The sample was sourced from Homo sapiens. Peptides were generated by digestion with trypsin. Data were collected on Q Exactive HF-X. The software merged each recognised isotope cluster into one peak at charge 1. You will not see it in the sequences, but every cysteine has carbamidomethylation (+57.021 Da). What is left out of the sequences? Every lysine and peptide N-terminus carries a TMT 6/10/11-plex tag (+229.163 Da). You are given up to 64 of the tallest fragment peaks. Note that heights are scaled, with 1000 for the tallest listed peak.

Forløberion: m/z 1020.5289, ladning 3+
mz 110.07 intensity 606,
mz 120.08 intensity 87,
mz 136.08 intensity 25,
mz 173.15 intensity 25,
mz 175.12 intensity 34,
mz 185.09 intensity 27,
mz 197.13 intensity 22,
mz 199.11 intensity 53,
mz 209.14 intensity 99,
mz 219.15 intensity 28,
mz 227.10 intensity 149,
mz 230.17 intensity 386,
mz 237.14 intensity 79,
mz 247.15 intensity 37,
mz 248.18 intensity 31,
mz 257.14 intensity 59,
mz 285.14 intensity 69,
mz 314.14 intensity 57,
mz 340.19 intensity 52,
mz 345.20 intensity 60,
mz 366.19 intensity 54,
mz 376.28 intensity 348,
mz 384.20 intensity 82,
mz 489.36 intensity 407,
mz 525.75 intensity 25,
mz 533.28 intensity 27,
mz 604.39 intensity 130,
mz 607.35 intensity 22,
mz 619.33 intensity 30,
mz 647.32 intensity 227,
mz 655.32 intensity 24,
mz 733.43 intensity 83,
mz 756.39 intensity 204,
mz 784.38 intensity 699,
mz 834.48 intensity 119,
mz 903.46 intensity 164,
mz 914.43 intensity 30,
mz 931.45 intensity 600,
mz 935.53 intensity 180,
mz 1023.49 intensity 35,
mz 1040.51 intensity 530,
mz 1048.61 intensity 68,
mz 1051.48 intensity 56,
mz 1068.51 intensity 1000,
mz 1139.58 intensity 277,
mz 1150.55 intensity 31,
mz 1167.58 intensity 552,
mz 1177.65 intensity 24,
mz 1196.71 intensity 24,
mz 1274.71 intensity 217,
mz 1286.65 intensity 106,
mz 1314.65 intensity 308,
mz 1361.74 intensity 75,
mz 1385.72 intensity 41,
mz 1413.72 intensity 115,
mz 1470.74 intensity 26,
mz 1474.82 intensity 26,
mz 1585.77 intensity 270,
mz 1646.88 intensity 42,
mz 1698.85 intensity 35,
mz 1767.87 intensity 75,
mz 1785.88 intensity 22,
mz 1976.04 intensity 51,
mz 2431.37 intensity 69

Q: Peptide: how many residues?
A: Its length is 23 residues.

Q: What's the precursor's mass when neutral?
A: 3058.565 Da [(m/z − 1.00728) × 3].

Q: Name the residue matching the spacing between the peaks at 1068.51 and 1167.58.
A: Delta = 99.07; match: valine (V) (residue mass 99.07).

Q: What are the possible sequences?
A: DTSNHFHVFVGDLSPEITTEDIK
Match confidence: near certain
Close rivals: none in contention

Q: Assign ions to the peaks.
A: 110.07 H immonium, 120.08 F immonium, 185.09 internal SP, 199.11 internal PE-CO, 209.14 internal HV-CO, 219.15 internal VF-CO, 227.10 internal PE, 230.17 intact tag, 237.14 internal HV, 247.15 internal VF, 257.14 internal HF-CO, 285.14 internal HF, 314.14 internal SPE, 340.19 internal PEI, 345.20 b1, 376.28 y1, 384.20 internal FHV, 489.36 y2, 525.75 b7-H2O²⁺, 533.28 b3, 604.39 y3, 619.33 a4, 647.32 b4, 733.43 y4, 756.39 a5, 784.38 b5, 834.48 y5, 903.46 a6, 914.43 b6-NH3, 931.45 b6, 935.53 y6, 1040.51 a7, 1048.61 y7, 1051.48 b7-NH3, 1068.51 b7, 1139.58 a8, 1150.55 b8-NH3, 1167.58 b8, 1177.65 y8, 1274.71 y9, 1286.65 a9, 1314.65 b9, 1361.74 y10, 1385.72 a10, 1413.72 b10, 1470.74 b11, 1474.82 y11, 1585.77 b12, 1646.88 y13, 1698.85 b13, 1767.87 b14-H2O, 1785.88 b14

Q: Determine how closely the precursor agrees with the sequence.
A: Theory gives m/z 1020.5291; the error is then -0.1 ppm.

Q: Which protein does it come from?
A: Nucleolysin TIAR (TIAL1, Q01085), residues 92 to 114.

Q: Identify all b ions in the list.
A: b1, b3, b4, b5, b6, b7, b8, b9, b10, b11, b12, b13 and b14.

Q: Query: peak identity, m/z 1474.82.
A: The ion y11 accounts for m/z 1474.82: the last 11 residues (LSPEITTEDIK), charge 1+.